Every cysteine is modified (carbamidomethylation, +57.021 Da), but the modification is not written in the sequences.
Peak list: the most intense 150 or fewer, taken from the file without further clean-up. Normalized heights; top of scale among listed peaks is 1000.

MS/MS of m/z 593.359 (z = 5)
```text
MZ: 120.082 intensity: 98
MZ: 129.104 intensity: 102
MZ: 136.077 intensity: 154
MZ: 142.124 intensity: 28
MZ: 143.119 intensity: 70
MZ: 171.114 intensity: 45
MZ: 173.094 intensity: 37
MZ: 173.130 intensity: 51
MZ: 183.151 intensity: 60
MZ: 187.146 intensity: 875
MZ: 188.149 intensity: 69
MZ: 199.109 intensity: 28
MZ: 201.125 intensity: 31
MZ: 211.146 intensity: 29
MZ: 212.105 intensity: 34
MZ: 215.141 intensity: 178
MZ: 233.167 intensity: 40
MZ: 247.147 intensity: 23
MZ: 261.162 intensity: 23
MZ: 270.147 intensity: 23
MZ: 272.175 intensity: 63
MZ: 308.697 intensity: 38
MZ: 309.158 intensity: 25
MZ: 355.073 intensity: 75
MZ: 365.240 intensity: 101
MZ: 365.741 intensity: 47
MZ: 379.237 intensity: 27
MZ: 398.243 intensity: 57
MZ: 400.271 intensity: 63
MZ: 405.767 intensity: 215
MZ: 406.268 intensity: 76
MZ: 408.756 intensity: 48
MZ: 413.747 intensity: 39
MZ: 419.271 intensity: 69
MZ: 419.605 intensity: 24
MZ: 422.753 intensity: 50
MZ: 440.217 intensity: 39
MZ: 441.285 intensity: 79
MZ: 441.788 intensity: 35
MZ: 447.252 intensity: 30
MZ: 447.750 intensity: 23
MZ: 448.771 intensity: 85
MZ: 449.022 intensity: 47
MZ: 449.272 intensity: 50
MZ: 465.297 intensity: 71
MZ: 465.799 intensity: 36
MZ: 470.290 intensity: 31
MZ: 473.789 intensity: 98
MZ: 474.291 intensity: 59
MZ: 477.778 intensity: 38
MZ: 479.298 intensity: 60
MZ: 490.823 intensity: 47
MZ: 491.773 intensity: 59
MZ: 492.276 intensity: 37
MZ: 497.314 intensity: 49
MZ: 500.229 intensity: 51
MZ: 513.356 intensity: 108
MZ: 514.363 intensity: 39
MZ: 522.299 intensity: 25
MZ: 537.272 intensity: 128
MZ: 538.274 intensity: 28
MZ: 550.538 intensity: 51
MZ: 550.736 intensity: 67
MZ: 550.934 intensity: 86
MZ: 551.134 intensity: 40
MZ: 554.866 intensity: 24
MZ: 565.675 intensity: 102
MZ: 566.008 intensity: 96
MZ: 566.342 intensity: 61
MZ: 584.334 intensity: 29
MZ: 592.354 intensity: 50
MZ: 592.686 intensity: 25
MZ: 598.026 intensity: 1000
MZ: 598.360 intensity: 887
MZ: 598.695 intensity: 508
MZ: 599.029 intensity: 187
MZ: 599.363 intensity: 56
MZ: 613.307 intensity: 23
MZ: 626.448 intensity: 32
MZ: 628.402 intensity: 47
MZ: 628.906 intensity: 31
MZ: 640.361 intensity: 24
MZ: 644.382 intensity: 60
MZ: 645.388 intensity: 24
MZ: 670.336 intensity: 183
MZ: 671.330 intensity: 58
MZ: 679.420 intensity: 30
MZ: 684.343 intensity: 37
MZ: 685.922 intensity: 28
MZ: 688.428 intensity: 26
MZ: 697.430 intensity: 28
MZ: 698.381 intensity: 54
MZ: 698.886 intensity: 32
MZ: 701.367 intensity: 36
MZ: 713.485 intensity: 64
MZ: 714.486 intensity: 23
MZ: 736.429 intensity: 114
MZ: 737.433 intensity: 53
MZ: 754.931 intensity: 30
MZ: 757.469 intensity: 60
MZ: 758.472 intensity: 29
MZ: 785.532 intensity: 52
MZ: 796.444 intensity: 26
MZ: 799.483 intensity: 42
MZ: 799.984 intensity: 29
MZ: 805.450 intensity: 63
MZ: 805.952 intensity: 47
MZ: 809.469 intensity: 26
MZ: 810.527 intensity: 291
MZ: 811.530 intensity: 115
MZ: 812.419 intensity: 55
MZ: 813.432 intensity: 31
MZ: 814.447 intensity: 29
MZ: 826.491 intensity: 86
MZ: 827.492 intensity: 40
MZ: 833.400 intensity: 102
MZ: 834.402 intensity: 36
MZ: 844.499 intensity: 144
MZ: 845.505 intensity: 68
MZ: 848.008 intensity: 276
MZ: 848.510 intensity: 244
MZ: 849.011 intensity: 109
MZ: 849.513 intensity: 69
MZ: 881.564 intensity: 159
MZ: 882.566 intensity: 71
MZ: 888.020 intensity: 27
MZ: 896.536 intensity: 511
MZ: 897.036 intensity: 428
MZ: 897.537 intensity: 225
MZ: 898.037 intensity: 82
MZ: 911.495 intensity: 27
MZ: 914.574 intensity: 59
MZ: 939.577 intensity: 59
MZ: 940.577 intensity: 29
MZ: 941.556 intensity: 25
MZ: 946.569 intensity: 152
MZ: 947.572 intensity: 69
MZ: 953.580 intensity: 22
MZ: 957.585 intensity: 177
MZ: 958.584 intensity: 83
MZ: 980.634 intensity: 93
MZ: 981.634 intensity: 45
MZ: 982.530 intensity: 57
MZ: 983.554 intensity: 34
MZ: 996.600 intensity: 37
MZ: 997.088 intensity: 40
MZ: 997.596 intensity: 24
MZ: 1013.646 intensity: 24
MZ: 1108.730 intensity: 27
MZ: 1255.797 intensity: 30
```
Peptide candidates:
  TLPTAKVFISLPPNLDFKVAPSILKPR (0.99)
Explained intensity: 68%; Source protein: Tubulin monoglycylase TTLL3 (TTLL3, Q9Y4R7); Species: Homo sapiens; Precursor neutral mass: 2961.759 Da
Matched peaks:
120.08 imm F
143.12 int. VA-CO
171.11 int. VA
173.09 int. TA
173.13 int. IS-CO
183.15 int. LP-CO
187.15 a2
188.15 a2 M+1
199.11 int. PT
201.13 int. IS
211.15 int. LP
212.11 int. PN
215.14 b2
233.17 int. FI-CO
247.15 int. VF
261.16 int. FI
270.15 int. PTA
272.18 y2
309.16 int. PPN
398.24 int. PTAK
400.27 y3
405.77 y7(2+)
406.27 y7(2+) M+1
419.27 y11(3+)
419.61 y11(3+) M+1
440.22 int. PNLD
441.29 y8(2+)
441.79 y8(2+) M+1
490.82 y9(2+)
497.31 int. PTAKV
513.36 y4
514.36 y4 M+1
537.27 int. PPNLD
538.27 int. PPNLD M+1
550.54 y25(5+)
550.74 y25(5+) M+1
550.93 y25(5+) M+2
551.13 y25(5+) M+3
554.87 y10(2+)
565.68 y15(3+)
566.01 y15(3+) M+1
566.34 y15(3+) M+2
598.03 y16(3+)
598.36 y16(3+) M+1
598.70 y16(3+) M+2
599.03 y16(3+) M+3
628.40 y11(2+)
628.91 y11(2+) M+1
644.38 int. PTAKVF
645.39 int. PTAKVF M+1
684.34 int. PPNLDF
685.92 y12(2+)
799.48 y14(2+)
799.98 y14(2+) M+1
810.53 y7
811.53 y7 M+1
848.01 y15(2+)
848.51 y15(2+) M+1
849.01 y15(2+) M+2
849.51 y15(2+) M+3
881.56 y8
882.57 y8 M+1
888.02 y16-NH3(2+)
896.54 y16(2+)
897.04 y16(2+) M+1
897.54 y16(2+) M+2
898.04 y16(2+) M+3
980.63 y9
981.63 y9 M+1
996.60 y18(2+)
1108.73 y10
1255.80 y11

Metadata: The sample was prepared from Homo sapiens. Enzyme used for proteolysis: trypsin. Precursors were fragmented using HCD.